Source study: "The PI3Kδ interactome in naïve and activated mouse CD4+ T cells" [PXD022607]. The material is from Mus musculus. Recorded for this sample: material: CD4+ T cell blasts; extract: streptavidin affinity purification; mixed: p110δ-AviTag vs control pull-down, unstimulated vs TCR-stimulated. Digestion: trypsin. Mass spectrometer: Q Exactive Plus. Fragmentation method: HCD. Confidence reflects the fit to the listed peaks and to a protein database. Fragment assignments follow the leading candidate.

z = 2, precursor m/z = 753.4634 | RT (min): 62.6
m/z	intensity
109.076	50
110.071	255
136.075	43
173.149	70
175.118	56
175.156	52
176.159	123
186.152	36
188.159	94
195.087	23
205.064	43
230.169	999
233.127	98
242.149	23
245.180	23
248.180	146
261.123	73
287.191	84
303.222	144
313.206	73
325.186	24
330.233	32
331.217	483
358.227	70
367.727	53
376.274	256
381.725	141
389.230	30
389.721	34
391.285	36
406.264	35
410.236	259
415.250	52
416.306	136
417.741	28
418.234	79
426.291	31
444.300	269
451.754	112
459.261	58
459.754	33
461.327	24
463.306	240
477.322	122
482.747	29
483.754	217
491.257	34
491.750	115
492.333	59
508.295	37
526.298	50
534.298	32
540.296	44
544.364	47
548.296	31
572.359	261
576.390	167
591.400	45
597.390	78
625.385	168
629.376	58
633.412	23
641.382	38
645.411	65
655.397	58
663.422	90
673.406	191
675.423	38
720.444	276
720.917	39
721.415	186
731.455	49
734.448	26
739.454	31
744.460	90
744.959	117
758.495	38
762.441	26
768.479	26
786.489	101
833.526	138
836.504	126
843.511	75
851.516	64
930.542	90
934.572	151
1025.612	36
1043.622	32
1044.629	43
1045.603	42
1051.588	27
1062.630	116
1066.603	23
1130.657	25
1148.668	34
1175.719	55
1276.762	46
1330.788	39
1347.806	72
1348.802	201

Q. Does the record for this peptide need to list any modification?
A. Yes. On the peptide: a TMT 6/10/11-plex tag on the N-terminus and a TMT 6/10/11-plex tag on K10.

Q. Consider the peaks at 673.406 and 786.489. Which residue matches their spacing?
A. Observed 113.083, residue mass 113.084, matched to leucine or isoleucine (L/I).

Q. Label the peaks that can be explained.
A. whole tag = 230.169, int IQ = 242.149, a1 = 303.222, b1 = 331.217, y1 = 376.274, a2 = 416.306, b2-H2O = 426.291, b2 = 444.300, y2 = 463.306, a3 = 544.364, b3 = 572.359, y3 = 576.390, y4-H2O = 645.411, b4-H2O = 655.397, y4 = 663.422, b4 = 673.406, y5 = 720.444, precursor-H2O 2+ = 744.460, precursor-NH3 2+ = 744.959, a5 = 758.495, b5-H2O = 768.479, b5 = 786.489, y6 = 833.526, b6 = 843.511, b7 = 930.542, y7 = 934.572, b8-H2O = 1025.612, b8 = 1043.622, y8-H2O = 1044.629, y8-NH3 = 1045.603, y8 = 1062.630, b9 = 1130.657, y9 = 1175.719

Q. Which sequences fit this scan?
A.
  (tmt)-TIQTLGSLSK(tmt): near certain

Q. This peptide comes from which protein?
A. Ras GTPase-activating protein 3 (Rasa3, Q60790), residues 518 to 527.